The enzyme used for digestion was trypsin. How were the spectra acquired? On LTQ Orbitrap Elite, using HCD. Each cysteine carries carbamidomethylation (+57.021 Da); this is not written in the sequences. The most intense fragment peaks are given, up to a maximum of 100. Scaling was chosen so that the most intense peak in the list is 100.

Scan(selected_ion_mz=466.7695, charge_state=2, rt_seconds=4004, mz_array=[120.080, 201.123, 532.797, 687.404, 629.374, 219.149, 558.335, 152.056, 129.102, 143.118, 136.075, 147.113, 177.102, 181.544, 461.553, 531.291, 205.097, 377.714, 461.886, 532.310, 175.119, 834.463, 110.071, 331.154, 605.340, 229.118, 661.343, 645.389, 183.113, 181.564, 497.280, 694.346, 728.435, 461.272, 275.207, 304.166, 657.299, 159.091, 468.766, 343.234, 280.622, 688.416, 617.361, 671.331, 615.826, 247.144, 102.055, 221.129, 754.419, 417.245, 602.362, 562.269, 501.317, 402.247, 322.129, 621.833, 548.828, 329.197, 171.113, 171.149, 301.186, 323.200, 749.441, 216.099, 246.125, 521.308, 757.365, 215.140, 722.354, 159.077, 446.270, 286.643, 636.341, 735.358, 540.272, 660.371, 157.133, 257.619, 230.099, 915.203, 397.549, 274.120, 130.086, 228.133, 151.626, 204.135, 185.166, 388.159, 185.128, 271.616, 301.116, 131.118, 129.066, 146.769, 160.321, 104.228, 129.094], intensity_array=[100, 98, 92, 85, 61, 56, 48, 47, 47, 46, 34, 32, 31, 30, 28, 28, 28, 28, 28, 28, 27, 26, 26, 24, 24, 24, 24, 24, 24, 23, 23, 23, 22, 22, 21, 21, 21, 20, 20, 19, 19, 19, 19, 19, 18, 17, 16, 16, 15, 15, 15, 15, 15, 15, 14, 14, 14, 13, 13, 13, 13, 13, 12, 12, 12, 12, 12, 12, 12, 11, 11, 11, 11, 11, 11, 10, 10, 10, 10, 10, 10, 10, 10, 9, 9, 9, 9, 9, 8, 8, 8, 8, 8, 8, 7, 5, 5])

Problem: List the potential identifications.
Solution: GFVAGVINR
Match confidence: very high, 99%

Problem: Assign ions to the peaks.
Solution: 120.080 immonium F, 175.119 y1, 177.102 a2, 205.097 b2, 304.166 b3, 402.247 y3, 501.317 y4, 531.291 b6, 558.335 y5, 629.374 y6, 728.435 y7

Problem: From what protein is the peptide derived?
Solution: V-type proton ATPase 116 kDa subunit a 1 (Atp6v0a1, Q9Z1G4), residues 176 to 184.

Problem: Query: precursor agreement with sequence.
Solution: Computed m/z 466.7693, giving +0.5 ppm error.